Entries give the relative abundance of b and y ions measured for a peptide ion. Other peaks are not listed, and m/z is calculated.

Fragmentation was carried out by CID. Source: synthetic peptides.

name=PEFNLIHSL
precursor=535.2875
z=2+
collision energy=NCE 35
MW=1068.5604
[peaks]
- mass=219.134, height=9 y(2)
- mass=227.103, height=40 b(2)
- mass=235.142, height=1 y(4)^2
- mass=291.684, height=1 y(5)^2
- mass=356.193, height=50 y(3)
- mass=374.171, height=14 b(3)
- mass=422.240, height=9 y(7)^2
- mass=426.224, height=62 b(7)^2
- mass=469.277, height=100 y(4)
- mass=469.740, height=100 b(8)^2
- mass=486.761, height=2 y(8)^2
- mass=488.214, height=10 b(4)
- mass=582.361, height=10 y(5)
- mass=601.298, height=23 b(5)
- mass=696.404, height=19 y(6)
- mass=714.382, height=34 b(6)
- mass=843.472, height=80 y(7)
- mass=851.441, height=20 b(7)
- mass=938.473, height=4 b(8)
- mass=972.515, height=9 y(8)

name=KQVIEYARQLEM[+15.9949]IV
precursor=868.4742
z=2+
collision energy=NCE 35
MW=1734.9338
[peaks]
- mass=257.161, height=1 b(2)
- mass=356.229, height=2 b(3)
- mass=378.206, height=3 y(3)
- mass=416.732, height=1 b(7)^2
- mass=469.313, height=2 b(4)
- mass=488.268, height=1 y(8)^2
- mass=507.248, height=1 y(4)
- mass=598.356, height=3 b(5)
- mass=615.354, height=3 b(10)^2
- mass=620.332, height=1 y(5)
- mass=634.321, height=1 y(10)^2
- mass=679.875, height=10 b(11)^2
- mass=740.397, height=1 y(12)^2
- mass=748.391, height=2 y(6)
- mass=753.393, height=64 b(12)^2
- mass=761.419, height=4 b(6)
- mass=804.427, height=3 y(13)^2
- mass=809.935, height=100 b(13)^2
- mass=832.456, height=8 b(7)
- mass=904.492, height=6 y(7)
- mass=975.529, height=6 y(8)
- mass=988.557, height=4 b(8)
- mass=1116.616, height=4 b(9)
- mass=1138.593, height=10 y(9)
- mass=1229.700, height=10 b(10)
- mass=1267.635, height=7 y(10)
- mass=1358.743, height=10 b(11)
- mass=1380.719, height=6 y(11)
- mass=1479.788, height=5 y(12)
- mass=1505.778, height=1 b(12)
- mass=1607.846, height=2 y(13)
- mass=1618.862, height=1 b(13)

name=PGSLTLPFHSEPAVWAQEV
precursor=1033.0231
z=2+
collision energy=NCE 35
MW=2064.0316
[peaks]
- mass=355.198, height=3 b(4)
- mass=375.187, height=3 y(3)
- mass=446.225, height=5 y(4)
- mass=456.245, height=5 b(5)
- mass=475.758, height=1 b(9)^2
- mass=519.274, height=1 b(10)^2
- mass=569.329, height=14 b(6)
- mass=632.304, height=27 y(5)
- mass=632.322, height=27 b(12)^2
- mass=666.382, height=5 b(7)
- mass=667.841, height=4 b(13)^2
- mass=700.336, height=3 y(12)^2
- mass=717.375, height=6 b(14)^2
- mass=731.372, height=8 y(6)
- mass=802.409, height=8 y(7)
- mass=805.404, height=3 y(14)^2
- mass=810.414, height=14 b(15)^2
- mass=813.451, height=10 b(8)
- mass=845.933, height=29 b(16)^2
- mass=899.462, height=36 y(8)
- mass=909.962, height=56 b(17)^2
- mass=912.470, height=5 y(16)^2
- mass=950.509, height=30 b(9)
- mass=955.986, height=4 y(17)^2
- mass=974.484, height=74 b(18)^2
- mass=984.497, height=8 y(18)^2
- mass=1037.542, height=2 b(10)
- mass=1115.537, height=7 y(10)
- mass=1166.584, height=49 b(11)
- mass=1252.596, height=9 y(11)
- mass=1263.637, height=3 b(12)
- mass=1334.674, height=16 b(13)
- mass=1399.664, height=3 y(12)
- mass=1433.742, height=100 b(14)
- mass=1496.717, height=57 y(13)
- mass=1609.801, height=8 y(14)
- mass=1619.822, height=35 b(15)
- mass=1690.859, height=38 b(16)
- mass=1710.849, height=4 y(15)
- mass=1818.917, height=1 b(17)
- mass=1823.933, height=11 y(16)

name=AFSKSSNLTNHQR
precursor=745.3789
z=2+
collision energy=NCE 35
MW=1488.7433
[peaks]
- mass=219.113, height=1 b(2)
- mass=303.178, height=16 y(2)
- mass=306.145, height=1 b(3)
- mass=434.240, height=5 b(4)
- mass=440.236, height=18 y(3)
- mass=485.247, height=9 y(8)^2
- mass=521.272, height=11 b(5)
- mass=554.279, height=26 y(4)
- mass=592.810, height=16 y(10)^2
- mass=608.304, height=4 b(6)
- mass=636.326, height=50 y(11)^2
- mass=655.327, height=45 y(5)
- mass=709.860, height=6 y(12)^2
- mass=722.347, height=10 b(7)
- mass=768.411, height=24 y(6)
- mass=835.431, height=9 b(8)
- mass=882.454, height=27 y(7)
- mass=936.479, height=4 b(9)
- mass=969.486, height=47 y(8)
- mass=1050.521, height=8 b(10)
- mass=1056.518, height=100 y(9)
- mass=1184.613, height=4 y(10)
- mass=1187.580, height=15 b(11)
- mass=1271.645, height=7 y(11)
- mass=1315.639, height=12 b(12)

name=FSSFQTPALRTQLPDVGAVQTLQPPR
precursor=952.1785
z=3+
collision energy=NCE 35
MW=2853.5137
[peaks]
- mass=272.172, height=1 y(2)
- mass=322.140, height=1 b(3)
- mass=356.211, height=1 y(6)^2
- mass=369.224, height=27 y(3)
- mass=469.208, height=1 b(4)
- mass=497.283, height=8 y(4)
- mass=505.293, height=1 y(9)^2
- mass=568.298, height=1 b(10)^2
- mass=583.338, height=1 y(11)^2
- mass=597.267, height=2 b(5)
- mass=610.367, height=8 y(5)
- mass=682.852, height=1 b(12)^2
- mass=689.378, height=16 y(13)^2
- mass=698.314, height=4 b(6)
- mass=711.415, height=10 y(6)
- mass=739.394, height=13 b(13)^2
- mass=745.920, height=4 y(14)^2
- mass=795.367, height=1 b(7)
- mass=839.473, height=19 y(7)
- mass=845.433, height=5 b(15)^2
- mass=860.473, height=2 y(16)^2
- mass=866.404, height=1 b(8)
- mass=894.968, height=19 b(16)^2
- mass=923.478, height=4 b(17)^2
- mass=938.524, height=18 y(17)^2
- mass=938.542, height=18 y(8)
- mass=958.997, height=1 b(18)^2
- mass=979.488, height=2 b(9)
- mass=995.066, height=4 y(18)^2
- mass=1008.531, height=13 b(19)^2
- mass=1009.579, height=10 y(9)
- mass=1030.584, height=1 y(19)^2
- mass=1066.600, height=16 y(10)
- mass=1072.560, height=10 b(20)^2
- mass=1079.111, height=41 y(20)^2
- mass=1123.084, height=3 b(21)^2
- mass=1129.634, height=11 y(21)^2
- mass=1135.589, height=2 b(10)
- mass=1165.669, height=3 y(11)
- mass=1179.626, height=16 b(22)^2
- mass=1193.664, height=7 y(22)^2
- mass=1236.637, height=2 b(11)
- mass=1243.656, height=100 b(23)^2
- mass=1267.198, height=2 y(23)^2
- mass=1280.696, height=1 y(12)
- mass=1292.182, height=1 b(24)^2
- mass=1310.714, height=1 y(24)^2
- mass=1340.708, height=1 b(25)^2
- mass=1364.696, height=3 b(12)
- mass=1377.749, height=13 y(13)
- mass=1477.780, height=13 b(13)
- mass=1490.833, height=1 y(14)
- mass=1574.833, height=1 b(14)
- mass=1689.859, height=1 b(15)
- mass=1788.928, height=1 b(16)
- mass=1916.986, height=1 b(18)

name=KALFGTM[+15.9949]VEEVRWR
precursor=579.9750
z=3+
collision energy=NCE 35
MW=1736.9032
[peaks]
- mass=175.119, height=1 y(1)
- mass=200.139, height=1 b(2)
- mass=259.153, height=1 y(3)^2
- mass=259.160, height=1 b(5)^2
- mass=308.688, height=8 y(4)^2
- mass=309.684, height=1 b(6)^2
- mass=313.223, height=2 b(3)
- mass=361.198, height=1 y(2)
- mass=373.209, height=3 y(5)^2
- mass=437.730, height=1 y(6)^2
- mass=460.292, height=3 b(4)
- mass=487.264, height=1 y(7)^2
- mass=497.257, height=2 b(9)^2
- mass=517.299, height=1 y(3)
- mass=517.313, height=1 b(5)
- mass=560.782, height=2 y(8)^2
- mass=611.306, height=3 y(9)^2
- mass=611.313, height=3 b(11)^2
- mass=616.368, height=1 y(4)
- mass=639.817, height=17 y(10)^2
- mass=689.363, height=1 b(12)^2
- mass=713.351, height=26 y(11)^2
- mass=745.410, height=1 y(5)
- mass=765.396, height=1 b(7)
- mass=769.893, height=75 y(12)^2
- mass=782.403, height=2 b(13)^2
- mass=805.411, height=100 y(13)^2
- mass=864.465, height=1 b(8)
- mass=874.453, height=1 y(6)
- mass=973.521, height=1 y(7)
- mass=993.507, height=5 b(9)
- mass=1122.550, height=1 b(10)

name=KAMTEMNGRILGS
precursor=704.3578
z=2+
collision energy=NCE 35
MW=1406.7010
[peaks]
- mass=200.139, height=1 b(2)
- mass=276.155, height=2 y(3)
- mass=331.180, height=7 b(3)
- mass=389.239, height=2 y(4)
- mass=424.226, height=1 y(8)^2
- mass=432.191, height=4 b(8)^2
- mass=432.228, height=4 b(4)
- mass=488.748, height=2 y(9)^2
- mass=510.242, height=27 b(9)^2
- mass=539.271, height=1 y(10)^2
- mass=545.341, height=6 y(5)
- mass=561.270, height=14 b(5)
- mass=566.784, height=35 b(10)^2
- mass=602.362, height=26 y(6)
- mass=604.792, height=2 y(11)^2
- mass=623.326, height=100 b(11)^2
- mass=640.310, height=8 y(12)^2
- mass=651.836, height=41 b(12)^2
- mass=692.311, height=8 b(6)
- mass=716.405, height=29 y(7)
- mass=806.354, height=10 b(7)
- mass=847.445, height=55 y(8)
- mass=863.375, height=3 b(8)
- mass=976.488, height=35 y(9)
- mass=1019.476, height=7 b(9)
- mass=1077.536, height=46 y(10)
- mass=1132.560, height=6 b(10)
- mass=1208.576, height=42 y(11)
- mass=1245.644, height=1 b(11)
- mass=1279.613, height=41 y(12)
- mass=1302.666, height=1 b(12)

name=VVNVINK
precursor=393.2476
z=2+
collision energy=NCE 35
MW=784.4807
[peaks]
- mass=147.113, height=1 y(1)
- mass=199.144, height=28 b(2)
- mass=261.156, height=3 y(2)
- mass=294.179, height=1 y(5)^2
- mass=313.187, height=6 b(3)
- mass=343.713, height=1 y(6)^2
- mass=374.240, height=10 y(3)
- mass=412.255, height=6 b(4)
- mass=473.308, height=6 y(4)
- mass=525.340, height=2 b(5)
- mass=587.351, height=100 y(5)
- mass=639.382, height=1 b(6)
- mass=686.420, height=5 y(6)

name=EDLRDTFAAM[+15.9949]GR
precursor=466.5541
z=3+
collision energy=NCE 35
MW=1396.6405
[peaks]
- mass=175.119, height=6 y(1)
- mass=190.092, height=1 y(3)^2
- mass=225.610, height=13 y(4)^2
- mass=232.140, height=11 y(2)
- mass=245.077, height=2 b(2)
- mass=261.129, height=40 y(5)^2
- mass=315.148, height=4 b(5)^2
- mass=334.663, height=27 y(6)^2
- mass=365.672, height=4 b(6)^2
- mass=379.176, height=29 y(3)
- mass=385.187, height=15 y(7)^2
- mass=439.206, height=24 b(7)^2
- mass=442.700, height=3 y(8)^2
- mass=450.213, height=83 y(4)
- mass=474.725, height=3 b(8)^2
- mass=510.243, height=4 b(9)^2
- mass=514.262, height=3 b(4)
- mass=521.250, height=100 y(5)
- mass=577.293, height=5 y(10)^2
- mass=583.761, height=2 b(10)^2
- mass=612.272, height=3 b(11)^2
- mass=629.289, height=37 b(5)
- mass=634.806, height=2 y(11)^2
- mass=668.318, height=16 y(6)
- mass=730.337, height=4 b(6)
- mass=769.366, height=4 y(7)
- mass=877.405, height=4 b(7)
- mass=948.442, height=1 b(8)

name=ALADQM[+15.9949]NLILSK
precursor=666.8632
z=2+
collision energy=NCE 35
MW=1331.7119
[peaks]
- mass=234.145, height=26 y(2)
- mass=256.166, height=5 b(3)
- mass=344.224, height=1 y(6)^2
- mass=347.229, height=60 y(3)
- mass=371.193, height=7 b(4)
- mass=460.313, height=34 y(4)
- mass=481.771, height=14 y(8)^2
- mass=499.251, height=5 b(5)
- mass=539.284, height=14 y(9)^2
- mass=573.397, height=6 y(5)
- mass=574.803, height=100 y(10)^2
- mass=631.345, height=6 y(11)^2
- mass=646.286, height=5 b(6)
- mass=687.440, height=16 y(6)
- mass=760.329, height=2 b(7)
- mass=834.475, height=23 y(7)
- mass=873.413, height=15 b(8)
- mass=962.534, height=20 y(8)
- mass=986.498, height=40 b(9)
- mass=1077.561, height=32 y(9)
- mass=1099.582, height=30 b(10)
- mass=1148.598, height=27 y(10)
- mass=1186.614, height=9 b(11)
- mass=1261.682, height=1 y(11)

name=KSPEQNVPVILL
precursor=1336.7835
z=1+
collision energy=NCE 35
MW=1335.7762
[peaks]
- mass=442.230, height=1 b(4)
- mass=457.338, height=1 y(4)
- mass=554.391, height=8 y(5)
- mass=570.288, height=3 b(5)
- mass=653.460, height=2 y(6)
- mass=684.331, height=3 b(6)
- mass=767.503, height=2 y(7)
- mass=783.400, height=75 b(7)
- mass=880.452, height=3 b(8)
- mass=895.561, height=2 y(8)
- mass=979.521, height=27 b(9)
- mass=1024.604, height=1 y(9)
- mass=1092.605, height=76 b(10)
- mass=1121.656, height=19 y(10)
- mass=1205.689, height=100 b(11)
- mass=1208.688, height=9 y(11)